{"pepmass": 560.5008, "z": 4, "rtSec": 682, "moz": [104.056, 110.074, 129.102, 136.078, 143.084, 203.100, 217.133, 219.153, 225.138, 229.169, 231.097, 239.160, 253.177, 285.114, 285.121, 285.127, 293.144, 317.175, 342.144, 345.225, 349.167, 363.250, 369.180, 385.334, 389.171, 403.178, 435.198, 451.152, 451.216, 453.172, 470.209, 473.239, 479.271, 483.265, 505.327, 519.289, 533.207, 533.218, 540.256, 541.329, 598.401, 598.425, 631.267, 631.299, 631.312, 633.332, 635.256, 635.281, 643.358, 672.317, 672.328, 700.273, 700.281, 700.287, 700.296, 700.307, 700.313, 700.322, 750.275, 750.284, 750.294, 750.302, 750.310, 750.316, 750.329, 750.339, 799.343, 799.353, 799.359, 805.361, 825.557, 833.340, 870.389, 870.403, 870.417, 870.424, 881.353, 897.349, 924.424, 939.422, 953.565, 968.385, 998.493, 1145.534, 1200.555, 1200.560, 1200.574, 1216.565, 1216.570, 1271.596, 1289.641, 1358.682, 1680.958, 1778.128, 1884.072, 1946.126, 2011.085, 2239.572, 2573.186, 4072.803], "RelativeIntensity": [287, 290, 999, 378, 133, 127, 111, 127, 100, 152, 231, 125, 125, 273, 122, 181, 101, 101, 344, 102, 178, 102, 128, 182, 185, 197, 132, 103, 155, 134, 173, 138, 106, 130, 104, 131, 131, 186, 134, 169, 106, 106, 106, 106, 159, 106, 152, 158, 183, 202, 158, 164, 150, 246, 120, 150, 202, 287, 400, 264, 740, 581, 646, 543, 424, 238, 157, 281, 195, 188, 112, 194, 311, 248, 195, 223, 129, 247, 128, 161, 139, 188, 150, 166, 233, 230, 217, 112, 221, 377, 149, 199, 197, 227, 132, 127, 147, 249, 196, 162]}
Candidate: AERYDDM[Oxidation]AAAMKAVTEQGHE
Match probability: 60%
Competing matches: AERYDDMAAAM[Oxidation]KAVTEQGHE, probability 40%
The fragments leave the site open.
Taxon: Homo sapiens
Neutral mass: 2237.974 Da
Interpreted peaks, taking the likeliest candidate: 110.07 immonium H, 136.08 immonium Y, 285.12 y2+, 342.14 y3+, 453.17 y4-NH3+, 635.28 b5+, 700.29 y6+, 750.30 b6+, 799.36 y7+, 833.34 b7-CH4SO+, 870.39 y8+, 897.35 b7+, 968.39 b8+, 998.49 y9+, 1200.57 y11+, 1271.60 y12+

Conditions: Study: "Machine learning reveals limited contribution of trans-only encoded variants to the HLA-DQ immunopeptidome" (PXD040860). Taxonomy: Homo sapiens. Conditions of this sample: run type: fraction series; strain: IHW09090; material: HLA-homozygous B lymphoblastoid cells; medium: RPMI with 15% fetal bovine serum and sodium pyruvate; extract: HLA-DQ-bound peptides (SPVL3 antibody affinity eluate); fraction: RP-HPLC fraction 21. No enzymatic digestion preceded the measurement of these peptides. Instrument = TripleTOF 5600.